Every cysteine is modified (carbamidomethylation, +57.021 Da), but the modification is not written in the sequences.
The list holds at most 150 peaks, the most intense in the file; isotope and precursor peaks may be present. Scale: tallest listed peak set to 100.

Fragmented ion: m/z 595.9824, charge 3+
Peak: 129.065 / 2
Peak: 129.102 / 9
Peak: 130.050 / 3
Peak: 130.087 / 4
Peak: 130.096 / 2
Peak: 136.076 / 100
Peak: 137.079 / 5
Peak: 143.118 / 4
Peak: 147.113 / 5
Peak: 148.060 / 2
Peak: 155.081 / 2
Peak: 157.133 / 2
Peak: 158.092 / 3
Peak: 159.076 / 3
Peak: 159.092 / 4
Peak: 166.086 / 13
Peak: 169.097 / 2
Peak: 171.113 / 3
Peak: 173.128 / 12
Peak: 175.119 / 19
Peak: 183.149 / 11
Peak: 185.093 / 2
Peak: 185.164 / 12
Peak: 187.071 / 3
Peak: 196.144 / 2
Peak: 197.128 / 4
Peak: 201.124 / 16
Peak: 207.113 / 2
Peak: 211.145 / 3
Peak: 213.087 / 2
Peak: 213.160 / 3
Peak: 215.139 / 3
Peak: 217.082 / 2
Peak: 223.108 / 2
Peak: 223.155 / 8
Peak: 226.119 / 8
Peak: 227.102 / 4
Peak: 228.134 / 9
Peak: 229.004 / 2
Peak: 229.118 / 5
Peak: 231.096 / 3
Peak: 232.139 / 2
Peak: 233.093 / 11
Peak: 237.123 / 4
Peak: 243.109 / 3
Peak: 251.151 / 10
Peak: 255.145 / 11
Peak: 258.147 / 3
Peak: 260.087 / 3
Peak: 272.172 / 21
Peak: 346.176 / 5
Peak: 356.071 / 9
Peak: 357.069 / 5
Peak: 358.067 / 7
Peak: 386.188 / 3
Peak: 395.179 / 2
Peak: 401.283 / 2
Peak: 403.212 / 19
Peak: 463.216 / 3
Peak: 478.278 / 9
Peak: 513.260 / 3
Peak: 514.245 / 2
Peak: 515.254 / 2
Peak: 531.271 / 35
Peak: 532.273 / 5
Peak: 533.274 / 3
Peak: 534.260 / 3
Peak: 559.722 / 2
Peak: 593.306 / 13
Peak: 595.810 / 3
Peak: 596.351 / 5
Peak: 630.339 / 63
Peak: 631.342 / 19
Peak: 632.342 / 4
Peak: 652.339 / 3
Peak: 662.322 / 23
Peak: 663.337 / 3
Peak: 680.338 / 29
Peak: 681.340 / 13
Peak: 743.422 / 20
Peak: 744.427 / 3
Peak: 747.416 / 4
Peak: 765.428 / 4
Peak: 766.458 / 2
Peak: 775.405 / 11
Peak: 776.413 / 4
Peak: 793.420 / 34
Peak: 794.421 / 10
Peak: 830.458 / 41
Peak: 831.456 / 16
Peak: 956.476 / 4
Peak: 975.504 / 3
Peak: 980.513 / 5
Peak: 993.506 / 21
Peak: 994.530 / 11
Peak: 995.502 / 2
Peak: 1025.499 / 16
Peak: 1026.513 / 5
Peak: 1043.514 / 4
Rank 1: HLGGLDSLYSIVQMPR
ID confidence: 99%
Mods: none
Calculated mass: 1784.9243 Da
Mass error: +0.6 ppm
Cleavages seen: 12 of 15
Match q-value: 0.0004
Neutral mass: 1784.925 Da
Residues whose order the peaks leave open: H1-L2, G3-L5
Fragment ions: y1 +R at 175.119, y2 +P at 272.172, y3 +M at 403.212, y4 +Q at 531.271, y5 +V at 630.339, y6 +I at 743.422, y7 +S at 830.458, b2 +HL at 251.151, b5 +GGL at 478.278, b6 +D at 593.306, b7 +S at 680.338, b8 +L at 793.420, b9 +Y at 956.476, b10 +S at 1043.514, y1-NH3 at 158.092, y2-NH3 at 255.145, y3-NH3 at 386.188, y4-NH3 at 514.245, y8-H2O at 975.504, b7-H2O at 662.322, b8-H2O at 775.405, b10-H2O at 1025.499, b10-H2O(2+) at 513.260, a2 at 223.155, a7 at 652.339, a8 at 765.428, int LG-CO at 143.118, int LG at 171.113, int SL-CO at 173.128, int IV-CO at 185.164, int SL at 201.124, int IV at 213.160, int VQ at 228.134, int LD at 229.118, imm Y at 136.076, imm Y M+1 at 137.079, y4 M+1 at 532.273, y4 M+2 at 533.274, y5 M+1 at 631.342, y5 M+2 at 632.342, b7 M+1 at 681.340, y6 M+1 at 744.427, b8-H2O M+1 at 776.413, b8 M+1 at 794.421, y7 M+1 at 831.456

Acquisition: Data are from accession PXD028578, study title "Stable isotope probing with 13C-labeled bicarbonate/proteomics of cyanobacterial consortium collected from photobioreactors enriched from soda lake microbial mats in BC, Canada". The sample was obtained from Phormidium sp. OSCR. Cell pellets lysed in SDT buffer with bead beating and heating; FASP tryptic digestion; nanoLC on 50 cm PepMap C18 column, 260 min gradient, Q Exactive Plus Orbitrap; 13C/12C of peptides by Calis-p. Conditions of this sample: material: cell pellet; treatment: 13C-bicarbonate (2% 13C); setting: stirred photobioreactor, 16:8 h light:dark. Protease for the digest: trypsin. Peptides were fragmented with HCD.